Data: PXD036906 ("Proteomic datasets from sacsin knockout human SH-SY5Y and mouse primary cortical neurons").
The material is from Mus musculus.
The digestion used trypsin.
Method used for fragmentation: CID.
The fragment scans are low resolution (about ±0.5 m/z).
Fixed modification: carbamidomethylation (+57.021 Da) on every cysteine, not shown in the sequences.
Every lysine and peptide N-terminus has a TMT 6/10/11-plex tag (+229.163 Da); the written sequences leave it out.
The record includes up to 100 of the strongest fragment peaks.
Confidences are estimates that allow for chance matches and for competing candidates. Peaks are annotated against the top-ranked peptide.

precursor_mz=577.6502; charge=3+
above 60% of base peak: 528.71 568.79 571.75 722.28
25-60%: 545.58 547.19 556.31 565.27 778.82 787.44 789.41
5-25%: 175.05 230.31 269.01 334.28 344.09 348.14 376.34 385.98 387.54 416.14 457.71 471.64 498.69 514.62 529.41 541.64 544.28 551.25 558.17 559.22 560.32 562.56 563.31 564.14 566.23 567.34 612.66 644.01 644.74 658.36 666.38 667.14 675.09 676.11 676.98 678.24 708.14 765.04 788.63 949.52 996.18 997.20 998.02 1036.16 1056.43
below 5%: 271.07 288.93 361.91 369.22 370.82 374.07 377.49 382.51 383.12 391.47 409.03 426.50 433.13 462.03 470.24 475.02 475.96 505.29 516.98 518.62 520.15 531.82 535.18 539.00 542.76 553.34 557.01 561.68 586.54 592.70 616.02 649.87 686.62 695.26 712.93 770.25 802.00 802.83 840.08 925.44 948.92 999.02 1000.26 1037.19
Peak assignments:
ion	m/z
y(1) +R	175.05
y(3) +QI	416.14
y(5) +VC	675.09
y(6) +N	789.41
y(8) +SC	1036.16
y(8)²⁺	518.62
b(1) +R	385.98
b(4) +PVI	695.26
b(6)²⁺ +SC	471.64
b(7) +N	1056.43
b(7)²⁺	528.71
b(9)²⁺ +VC	658.36
b(10)²⁺ +Q	722.28
b(11)²⁺ +I	778.82
y(4)-H2O	558.17
b(3)-H2O	564.14
b(3)-NH3	565.27
b(4)-NH3	678.24
precursor-H2O³⁺	571.75
b(3)-NH3 13C	566.23
y(5) 13C	676.11
y(8) 13C	1037.19
Sequences that fit:
1) RPVISCNVCQIR (very high)
PTMs: only the fixed ones; Molecular formula: C69[13C]4H128N23[15N]O20S2; Intensity explained: 45%; Cleavages seen: 7 of 11; Residues whose order the peaks leave open: P2-I4, S5-C6, V8-C9